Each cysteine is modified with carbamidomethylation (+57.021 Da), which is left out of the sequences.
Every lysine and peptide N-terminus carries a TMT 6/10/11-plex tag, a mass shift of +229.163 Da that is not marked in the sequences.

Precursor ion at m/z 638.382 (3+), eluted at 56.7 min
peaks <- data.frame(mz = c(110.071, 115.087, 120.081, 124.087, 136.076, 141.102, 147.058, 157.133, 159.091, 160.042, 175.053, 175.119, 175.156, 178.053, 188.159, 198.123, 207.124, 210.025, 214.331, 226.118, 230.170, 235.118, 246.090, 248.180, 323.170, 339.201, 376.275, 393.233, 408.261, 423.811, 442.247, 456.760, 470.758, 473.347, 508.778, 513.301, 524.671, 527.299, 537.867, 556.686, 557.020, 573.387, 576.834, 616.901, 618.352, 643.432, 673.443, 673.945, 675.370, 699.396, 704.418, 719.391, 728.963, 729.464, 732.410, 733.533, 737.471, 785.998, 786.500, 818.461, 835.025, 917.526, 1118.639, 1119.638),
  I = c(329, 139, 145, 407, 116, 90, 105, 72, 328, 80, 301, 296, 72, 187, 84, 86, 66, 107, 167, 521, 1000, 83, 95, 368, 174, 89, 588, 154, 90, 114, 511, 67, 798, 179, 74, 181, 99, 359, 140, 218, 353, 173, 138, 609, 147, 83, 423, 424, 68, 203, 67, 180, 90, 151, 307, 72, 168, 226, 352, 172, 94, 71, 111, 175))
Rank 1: HEELDDVLKK - 0.45
Measured neutral mass: 1912.124 Da
Annotated peaks:
| m/z | ion |
|---|---|
| 376.275 | y1 |
| 733.533 | y2 |
| 423.811 | y3 2+ |
| 473.347 | y4 2+ |
| 110.071 | immonium H |
| 230.170 | whole tag |

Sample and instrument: Digested with trypsin.